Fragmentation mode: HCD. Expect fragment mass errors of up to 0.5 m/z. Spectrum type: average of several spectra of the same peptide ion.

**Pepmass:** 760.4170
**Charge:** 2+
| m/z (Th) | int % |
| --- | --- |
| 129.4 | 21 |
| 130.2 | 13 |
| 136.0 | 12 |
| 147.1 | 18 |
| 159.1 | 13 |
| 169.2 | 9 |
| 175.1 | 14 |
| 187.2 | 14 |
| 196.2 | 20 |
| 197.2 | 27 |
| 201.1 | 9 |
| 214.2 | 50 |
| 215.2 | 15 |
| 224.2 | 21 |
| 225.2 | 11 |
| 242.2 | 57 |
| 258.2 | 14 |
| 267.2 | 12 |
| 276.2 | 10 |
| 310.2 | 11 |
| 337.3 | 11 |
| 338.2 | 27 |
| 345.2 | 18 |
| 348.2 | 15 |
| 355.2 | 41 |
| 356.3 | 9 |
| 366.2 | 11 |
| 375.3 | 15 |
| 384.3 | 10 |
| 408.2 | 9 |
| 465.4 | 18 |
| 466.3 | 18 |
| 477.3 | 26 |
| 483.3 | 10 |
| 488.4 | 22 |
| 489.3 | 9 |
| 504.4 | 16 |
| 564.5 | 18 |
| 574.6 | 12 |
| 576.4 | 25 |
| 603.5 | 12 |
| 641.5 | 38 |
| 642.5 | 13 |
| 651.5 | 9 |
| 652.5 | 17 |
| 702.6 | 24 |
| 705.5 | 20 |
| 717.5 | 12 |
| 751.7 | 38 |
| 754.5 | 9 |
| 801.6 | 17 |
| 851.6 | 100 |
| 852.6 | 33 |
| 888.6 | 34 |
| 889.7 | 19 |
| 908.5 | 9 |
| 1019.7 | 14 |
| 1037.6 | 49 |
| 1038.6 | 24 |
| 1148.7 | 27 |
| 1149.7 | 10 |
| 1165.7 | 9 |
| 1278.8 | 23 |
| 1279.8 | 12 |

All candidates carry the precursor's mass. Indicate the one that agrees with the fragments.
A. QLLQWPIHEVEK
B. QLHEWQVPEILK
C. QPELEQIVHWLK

A, sequence QLLQWPIHEVEK. Match counts for b and y ions: 13 for A, 4 for B and 3 for C.

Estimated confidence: 0.99
Annotated peaks:
147.1 y(1)+
159.1 immonium W
214.2 a(2)+
224.2 b(2)-H2O+
242.2 b(2)+
258.2 y(2)-H2O+
276.2 y(2)+
337.3 b(3)-H2O+
338.2 b(3)-NH3+
355.2 b(3)+
356.3 b(3)+ isotope
375.3 y(3)+
465.4 b(4)-H2O+
483.3 b(4)+
504.4 y(4)+
641.5 y(5)+
642.5 y(5)+ isotope
651.5 b(5)-H2O+
652.5 b(5)-NH3+
751.7 p-H2O++
754.5 y(6)+
851.6 y(7)+
852.6 y(7)+ isotope
1037.6 y(8)+
1038.6 y(8)+ isotope
1148.7 y(9)-NH3+
1149.7 y(9)-NH3+ isotope
1165.7 y(9)+
1278.8 y(10)+
1279.8 y(10)+ isotope